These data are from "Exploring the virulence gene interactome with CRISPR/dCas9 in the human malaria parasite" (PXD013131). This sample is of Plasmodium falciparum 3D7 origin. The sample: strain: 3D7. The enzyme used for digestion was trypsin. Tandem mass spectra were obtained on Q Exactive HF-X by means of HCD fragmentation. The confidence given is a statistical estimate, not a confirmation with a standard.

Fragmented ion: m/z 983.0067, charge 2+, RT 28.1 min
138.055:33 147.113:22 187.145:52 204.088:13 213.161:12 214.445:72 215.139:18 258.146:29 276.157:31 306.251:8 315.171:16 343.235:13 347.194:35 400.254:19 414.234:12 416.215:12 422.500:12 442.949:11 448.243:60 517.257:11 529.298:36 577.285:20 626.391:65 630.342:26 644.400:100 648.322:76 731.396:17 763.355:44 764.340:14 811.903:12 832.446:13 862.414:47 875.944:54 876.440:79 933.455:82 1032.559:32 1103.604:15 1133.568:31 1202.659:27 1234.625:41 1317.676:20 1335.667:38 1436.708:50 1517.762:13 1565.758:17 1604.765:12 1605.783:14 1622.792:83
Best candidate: TLKGETTTK(+72.02)AVDAETAEK (75%) or anything else (25%)
Precursor neutral mass: 1963.999 Da
Labelled peaks: 147.113 y(1), 187.145 a(2), 215.139 b(2), 258.146 y(2)-18, 276.157 y(2), 343.235 b(3), 347.194 y(3), 400.254 b(4), 416.215 internal KGET, 448.243 y(4), 529.298 b(5), 577.285 y(5), 630.342 b(6), 648.322 y(6), 731.396 b(7), 763.355 y(7), 811.903 y(15)^2+, 832.446 b(8), 862.414 y(8), 875.944 y(16)^2+, 876.440 y(16)^2+ isotope, 933.455 y(9), 1032.559 b(9), 1103.604 b(10), 1133.568 y(10), 1202.659 b(11), 1234.625 y(11), 1317.676 b(12), 1335.667 y(12), 1436.708 y(13), 1517.762 b(14), 1565.758 y(14), 1604.765 y(15)-18, 1622.792 y(15)